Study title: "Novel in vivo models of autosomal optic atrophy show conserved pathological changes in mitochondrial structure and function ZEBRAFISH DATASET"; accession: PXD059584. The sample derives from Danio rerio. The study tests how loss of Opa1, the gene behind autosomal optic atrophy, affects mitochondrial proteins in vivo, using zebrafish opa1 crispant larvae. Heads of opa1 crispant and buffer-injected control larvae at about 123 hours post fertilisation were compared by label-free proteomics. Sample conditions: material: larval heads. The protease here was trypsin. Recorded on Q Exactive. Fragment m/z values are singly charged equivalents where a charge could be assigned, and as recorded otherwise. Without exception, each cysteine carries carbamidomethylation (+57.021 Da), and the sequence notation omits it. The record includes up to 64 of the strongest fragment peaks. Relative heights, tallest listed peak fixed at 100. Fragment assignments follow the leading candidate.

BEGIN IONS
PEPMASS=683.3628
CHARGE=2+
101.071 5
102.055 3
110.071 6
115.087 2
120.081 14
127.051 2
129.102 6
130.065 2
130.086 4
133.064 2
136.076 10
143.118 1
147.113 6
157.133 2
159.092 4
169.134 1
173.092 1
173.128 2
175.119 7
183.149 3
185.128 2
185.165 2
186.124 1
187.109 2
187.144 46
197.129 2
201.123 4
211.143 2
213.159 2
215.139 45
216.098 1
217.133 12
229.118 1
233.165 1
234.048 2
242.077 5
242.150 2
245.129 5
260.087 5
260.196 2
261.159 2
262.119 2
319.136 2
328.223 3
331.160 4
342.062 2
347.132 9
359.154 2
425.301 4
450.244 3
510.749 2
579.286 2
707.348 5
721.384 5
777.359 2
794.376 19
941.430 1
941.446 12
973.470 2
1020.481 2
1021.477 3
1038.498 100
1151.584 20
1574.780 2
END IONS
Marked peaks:
  175.119 y1 +R
  450.244 y3 +FQ
  579.286 y4 +E
  707.348 y5 +Q
  794.376 y6 +S
  941.446 y7 +F
  1038.498 y8 +P
  1151.584 y9 +L
  215.139 b2 +TI
  328.223 b3 +L
  777.359 y6-17
  1020.481 y8-18
  1021.477 y8-17
  510.749 y8-18^2
  197.129 b2-18
  187.144 a2
  183.149 internal LP-28
  211.143 internal LP
  216.098 internal SQ
  217.133 internal PF-28
  245.129 internal PF
  101.071 immonium Q
  102.055 immonium E
  120.081 immonium F
Top candidate: TILPFSQEFQR (firm, 99%)
Modified residues: none
Formula: C63H96N16O18
Calculated mass: 1364.7089 Da
Mass error: +1.6 ppm
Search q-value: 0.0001
From protein: Cytoplasmic FMR1-interacting protein 1 homolog (cyfip1, Q90YM8)
Species: Danio rerio